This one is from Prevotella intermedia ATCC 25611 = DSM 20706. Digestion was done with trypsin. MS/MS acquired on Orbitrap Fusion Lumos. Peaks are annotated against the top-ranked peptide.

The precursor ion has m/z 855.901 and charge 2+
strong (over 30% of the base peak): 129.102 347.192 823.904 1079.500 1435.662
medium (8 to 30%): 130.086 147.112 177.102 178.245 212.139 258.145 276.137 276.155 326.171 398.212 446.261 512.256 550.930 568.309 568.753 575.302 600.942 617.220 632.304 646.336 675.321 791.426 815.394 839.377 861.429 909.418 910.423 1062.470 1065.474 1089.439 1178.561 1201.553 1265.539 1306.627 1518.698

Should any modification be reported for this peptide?
Yes, it has oxidation on M2 and dioxidation on W7.

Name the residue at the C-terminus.
Lysine, written K.

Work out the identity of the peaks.
147.11 y1
276.16 y2
347.19 y3
446.26 y4
575.30 y5
646.34 y6
861.43 y8
1079.50 y9
1178.56 y10
1306.63 y12
276.14 b2
632.30 b6
1065.47 b9
568.75 b10²⁺
1265.54 b11
1435.66 b13
129.10 y1-H2O
130.09 y1-NH3
258.15 y2-H2O
1062.47 y9-NH3
1518.70 y14-CH4SO
212.14 b2-CH4SO
568.31 b6-CH4SO
1201.55 b11-CH4SO
823.90 precursor-CH4SO²⁺

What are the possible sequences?
KM(+15.99)EGAVW(+31.99)TNAEVAEK [90%]

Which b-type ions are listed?
b2, b6, b9, b10, b11 and b13.

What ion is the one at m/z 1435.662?
At m/z 1435.662 the ion is b13, which denotes the first 13 residues (KMEGAVWTNAEVA), charge 1+.

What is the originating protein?
Thiol:disulfide interchange protein DsbD (PIOMA14_I_1931, A0A0T7AN77), residues 595 to 609; it is shared, with other genes numbering 12.